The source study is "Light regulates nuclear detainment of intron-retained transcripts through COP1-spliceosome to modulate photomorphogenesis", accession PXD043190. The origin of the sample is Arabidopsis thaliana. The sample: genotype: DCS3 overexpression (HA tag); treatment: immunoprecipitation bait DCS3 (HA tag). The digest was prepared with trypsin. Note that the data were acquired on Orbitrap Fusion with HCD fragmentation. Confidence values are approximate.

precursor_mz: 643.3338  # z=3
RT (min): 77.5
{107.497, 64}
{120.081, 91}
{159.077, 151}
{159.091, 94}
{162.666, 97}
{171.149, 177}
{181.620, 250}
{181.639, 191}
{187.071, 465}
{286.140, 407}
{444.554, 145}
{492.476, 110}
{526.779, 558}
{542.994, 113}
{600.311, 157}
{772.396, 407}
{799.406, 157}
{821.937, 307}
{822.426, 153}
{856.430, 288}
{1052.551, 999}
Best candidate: GEVVGSLSFPVGHGESTLR, probability 90%
Theoretical neutral mass: 1926.9799 Da | Bonds covered: 7 of 18
Annotated peaks:
{107.497, 64} [none]
{120.081, 91} [F immonium]
{159.077, 151} [a2]
{159.091, 94} [none]
{162.666, 97} [none]
{171.149, 177} [none]
{181.620, 250} [none]
{181.639, 191} [none]
{187.071, 465} [b2]
{286.140, 407} [b3]
{444.554, 145} [none]
{492.476, 110} [none]
{526.779, 558} [y10++]
{542.994, 113} [none]
{600.311, 157} [y11++]
{772.396, 407} [y15++]
{799.406, 157} [y7]
{821.937, 307} [y16++]
{822.426, 153} [none]
{856.430, 288} [y8]
{1052.551, 999} [y10]